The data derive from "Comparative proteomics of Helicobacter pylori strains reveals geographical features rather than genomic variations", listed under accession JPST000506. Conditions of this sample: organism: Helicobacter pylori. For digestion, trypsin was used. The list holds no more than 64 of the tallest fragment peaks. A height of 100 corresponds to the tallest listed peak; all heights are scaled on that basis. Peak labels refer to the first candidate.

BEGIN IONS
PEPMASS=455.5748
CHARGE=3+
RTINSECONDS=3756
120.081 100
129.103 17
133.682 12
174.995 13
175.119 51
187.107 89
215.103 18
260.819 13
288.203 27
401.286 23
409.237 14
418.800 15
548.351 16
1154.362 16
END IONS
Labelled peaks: {"175.119": "y1+", "288.203": "y2+", "401.286": "y3+", "548.351": "y4+", "215.103": "b2+", "187.107": "a2+", "120.081": "Imm-F"}
Assignment: DVESISDAFLLR
Certainty: 90%
Precursor error: +3.1 ppm
Bonds covered: 5 of 11
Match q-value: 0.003
Taxon: Helicobacter pylori
Precursor neutral mass: 1363.703 Da